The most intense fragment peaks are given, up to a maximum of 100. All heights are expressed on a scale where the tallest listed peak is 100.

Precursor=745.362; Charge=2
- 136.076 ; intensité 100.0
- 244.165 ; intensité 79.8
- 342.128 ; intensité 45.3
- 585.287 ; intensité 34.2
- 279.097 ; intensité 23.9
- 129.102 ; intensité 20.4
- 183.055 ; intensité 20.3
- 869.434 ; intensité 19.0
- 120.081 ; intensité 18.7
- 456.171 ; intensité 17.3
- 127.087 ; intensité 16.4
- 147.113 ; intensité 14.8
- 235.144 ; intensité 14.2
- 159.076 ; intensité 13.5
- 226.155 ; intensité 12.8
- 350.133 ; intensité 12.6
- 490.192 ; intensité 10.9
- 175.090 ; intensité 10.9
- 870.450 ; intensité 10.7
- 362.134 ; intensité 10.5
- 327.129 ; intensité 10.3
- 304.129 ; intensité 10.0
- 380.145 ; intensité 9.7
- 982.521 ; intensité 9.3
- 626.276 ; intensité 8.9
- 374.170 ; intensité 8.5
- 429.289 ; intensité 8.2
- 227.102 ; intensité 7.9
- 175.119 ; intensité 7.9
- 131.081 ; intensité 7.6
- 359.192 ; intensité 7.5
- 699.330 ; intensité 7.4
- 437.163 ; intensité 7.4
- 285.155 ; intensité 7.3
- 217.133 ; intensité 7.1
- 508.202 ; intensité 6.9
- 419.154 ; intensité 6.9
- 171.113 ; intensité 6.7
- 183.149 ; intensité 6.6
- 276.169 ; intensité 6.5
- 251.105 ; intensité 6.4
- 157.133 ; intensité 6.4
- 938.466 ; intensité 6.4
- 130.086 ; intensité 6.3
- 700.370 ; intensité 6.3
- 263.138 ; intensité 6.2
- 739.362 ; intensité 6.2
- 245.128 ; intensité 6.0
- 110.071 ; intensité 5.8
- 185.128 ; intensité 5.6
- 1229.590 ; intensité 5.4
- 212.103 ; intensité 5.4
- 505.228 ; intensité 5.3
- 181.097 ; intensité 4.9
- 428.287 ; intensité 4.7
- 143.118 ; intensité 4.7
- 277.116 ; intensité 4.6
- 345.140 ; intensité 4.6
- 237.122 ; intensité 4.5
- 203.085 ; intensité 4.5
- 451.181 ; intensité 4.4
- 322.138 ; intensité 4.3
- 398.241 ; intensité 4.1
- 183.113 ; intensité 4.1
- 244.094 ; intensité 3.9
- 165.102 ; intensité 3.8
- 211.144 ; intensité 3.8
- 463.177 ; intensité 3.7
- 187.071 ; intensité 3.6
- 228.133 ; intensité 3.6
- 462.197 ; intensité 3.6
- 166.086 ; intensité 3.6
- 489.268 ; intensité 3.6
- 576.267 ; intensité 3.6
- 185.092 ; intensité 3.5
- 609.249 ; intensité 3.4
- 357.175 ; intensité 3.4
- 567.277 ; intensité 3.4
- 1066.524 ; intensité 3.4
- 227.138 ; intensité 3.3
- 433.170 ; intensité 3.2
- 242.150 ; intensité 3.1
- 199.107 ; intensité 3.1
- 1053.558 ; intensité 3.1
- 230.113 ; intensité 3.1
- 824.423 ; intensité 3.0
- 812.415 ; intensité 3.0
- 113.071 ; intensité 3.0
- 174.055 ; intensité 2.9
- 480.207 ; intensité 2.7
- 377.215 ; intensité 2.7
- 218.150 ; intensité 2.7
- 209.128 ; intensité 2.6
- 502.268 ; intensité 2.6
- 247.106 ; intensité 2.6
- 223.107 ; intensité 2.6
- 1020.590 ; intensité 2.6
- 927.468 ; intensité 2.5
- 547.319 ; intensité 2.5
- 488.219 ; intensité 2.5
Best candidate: GTYDAIGLNPEDPK (confidence 99%)
Mods: none | Matched intensity: 57% | Bonds covered: 11 of 13 | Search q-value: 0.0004 | Measured neutral mass: 1488.709 Da | Stretches of unproven order: G1-T2, P10-E11
Ions assigned: 147.11 -> y1, 244.17 -> y2, 359.19 -> y3, 585.29 -> y5, 699.33 -> y6, 812.42 -> y7, 869.43 -> y8, 982.52 -> y9, 1053.56 -> y10, 159.08 -> b2, 322.14 -> b3, 437.16 -> b4, 508.20 -> b5, 129.10 -> y1-H2O, 130.09 -> y1-NH3, 226.16 -> y2-H2O, 227.14 -> y2-NH3, 567.28 -> y5-H2O, 304.13 -> b3-H2O, 419.15 -> b4-H2O, 490.19 -> b5-H2O, 131.08 -> a2, 480.21 -> a5, 242.15 -> int(AIG), 285.16 -> int(GLN), 342.13 -> int(PED), 350.13 -> int(YDA), 357.18 -> int(DAIG), 362.13 -> int(TYD-H2O), 380.15 -> int(TYD), 398.24 -> int(IGLN), 451.18 -> int(TYDA), 456.17 -> int(NPED), 136.08 -> immonium Y

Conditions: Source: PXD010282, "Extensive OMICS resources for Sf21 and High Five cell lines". The study's record names Spodoptera frugiperda and Trichoplusia ni. Sample conditions: strain: Sf21; material: cells; extract: tryptic peptides, high pH reversed-phase prefractionated; method: MaxQuant Andromeda peak list, HCD FTMS. Digest: trypsin. These are deconvoluted peaks, so an ion of higher charge, the precursor included, can appear at its 1+ m/z.